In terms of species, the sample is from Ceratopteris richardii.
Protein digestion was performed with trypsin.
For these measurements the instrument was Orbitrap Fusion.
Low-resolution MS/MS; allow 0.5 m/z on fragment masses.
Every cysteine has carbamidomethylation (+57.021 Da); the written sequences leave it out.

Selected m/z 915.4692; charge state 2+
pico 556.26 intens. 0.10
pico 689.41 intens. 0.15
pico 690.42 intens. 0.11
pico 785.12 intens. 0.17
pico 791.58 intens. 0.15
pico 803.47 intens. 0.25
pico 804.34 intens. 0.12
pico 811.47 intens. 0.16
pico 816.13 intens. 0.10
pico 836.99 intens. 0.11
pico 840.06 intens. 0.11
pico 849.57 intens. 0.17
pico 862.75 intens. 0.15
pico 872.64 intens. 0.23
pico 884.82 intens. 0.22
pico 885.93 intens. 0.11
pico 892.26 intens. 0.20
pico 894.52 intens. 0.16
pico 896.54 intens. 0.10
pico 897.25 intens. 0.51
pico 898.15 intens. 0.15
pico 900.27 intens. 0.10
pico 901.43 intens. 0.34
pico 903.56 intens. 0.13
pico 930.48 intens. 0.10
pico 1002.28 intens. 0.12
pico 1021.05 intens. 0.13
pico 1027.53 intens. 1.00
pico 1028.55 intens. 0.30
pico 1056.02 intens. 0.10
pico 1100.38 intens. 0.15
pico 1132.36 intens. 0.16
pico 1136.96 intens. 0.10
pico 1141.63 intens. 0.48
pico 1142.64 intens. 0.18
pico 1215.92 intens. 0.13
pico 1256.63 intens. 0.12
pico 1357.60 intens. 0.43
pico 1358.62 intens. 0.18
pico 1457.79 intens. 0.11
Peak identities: y8 930.48 | y9 +P 1027.53 | y10 +N 1141.63 | y11 +D 1256.63 | y12 +T 1357.60 | b6 689.41 | b7 +N 803.47 | b8 +P 900.27 | b5-H2O 556.26 | b7 M+1 804.34 | y9 M+1 1028.55 | y10 M+1 1142.64 | y12 M+1 1358.62
Likeliest peptide: PFEVTDNPGTEEIILR
Certainty: 0.90
Also possible: none
Precursor error: +1.7 ppm
Backbone bonds with an ion: 5 of 15
Protein: Mitochondrial glycoprotein (KP509_10G002400, A0A8T2TXS9)
Observed mass: 1828.924 Da